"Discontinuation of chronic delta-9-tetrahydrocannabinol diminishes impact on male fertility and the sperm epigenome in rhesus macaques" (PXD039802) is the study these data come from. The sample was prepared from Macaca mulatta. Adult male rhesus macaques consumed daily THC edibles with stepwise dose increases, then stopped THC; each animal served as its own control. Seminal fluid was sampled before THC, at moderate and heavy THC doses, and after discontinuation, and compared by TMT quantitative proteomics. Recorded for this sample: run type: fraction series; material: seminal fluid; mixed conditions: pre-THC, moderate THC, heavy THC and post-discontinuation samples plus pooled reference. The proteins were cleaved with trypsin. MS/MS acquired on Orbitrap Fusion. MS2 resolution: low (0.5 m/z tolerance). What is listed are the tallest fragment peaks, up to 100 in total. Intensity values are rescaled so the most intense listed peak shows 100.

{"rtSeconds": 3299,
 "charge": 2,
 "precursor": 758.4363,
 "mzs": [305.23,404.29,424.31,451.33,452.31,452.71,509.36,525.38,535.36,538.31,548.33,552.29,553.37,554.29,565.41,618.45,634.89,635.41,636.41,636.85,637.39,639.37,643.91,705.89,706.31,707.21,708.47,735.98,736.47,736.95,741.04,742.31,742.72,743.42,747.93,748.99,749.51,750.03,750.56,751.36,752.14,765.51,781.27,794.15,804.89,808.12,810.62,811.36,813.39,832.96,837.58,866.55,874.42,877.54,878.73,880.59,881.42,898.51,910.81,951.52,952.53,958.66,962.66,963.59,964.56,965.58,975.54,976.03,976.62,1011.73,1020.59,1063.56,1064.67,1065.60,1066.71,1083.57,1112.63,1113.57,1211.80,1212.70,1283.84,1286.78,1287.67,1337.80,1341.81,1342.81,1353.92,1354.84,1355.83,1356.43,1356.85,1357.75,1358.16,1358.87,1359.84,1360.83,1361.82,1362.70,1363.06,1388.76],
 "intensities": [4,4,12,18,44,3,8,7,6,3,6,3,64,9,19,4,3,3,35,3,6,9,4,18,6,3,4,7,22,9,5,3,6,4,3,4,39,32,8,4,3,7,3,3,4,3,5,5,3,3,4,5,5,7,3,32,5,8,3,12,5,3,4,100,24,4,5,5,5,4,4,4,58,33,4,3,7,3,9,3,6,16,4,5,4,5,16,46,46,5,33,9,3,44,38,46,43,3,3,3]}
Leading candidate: (+304.21)-FTPTEANK(+304.21)
Estimated confidence: 99%
PTMs: a TMTpro tag on the N-terminus and a TMTpro tag on K8; Theoretical neutral mass: 1514.8590 Da; Explained intensity: 41%; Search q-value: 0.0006; Source protein: Complement component C9 (C9, F7GRY2); Residues: 243-250; Neutral mass: 1514.858 Da; Order not fixed by the main ion series: none
What each peak is: 424.31: a1; 451.33: y1; 452.31: b1; 525.38: a2; 535.36: b2-H2O; 548.33: y2-NH3; 553.37: b2; 554.29: b2 iso1; 565.41: y2; 618.45: y3-H2O; 636.41: y3; 749.51: precursor-H2O^2; 765.51: y4; 866.55: y5; 880.59: b5; 881.42: b5 iso1; 951.52: b6; 952.53: b6 iso1; 963.59: y6; 964.56: y6 iso1; 1064.67: y7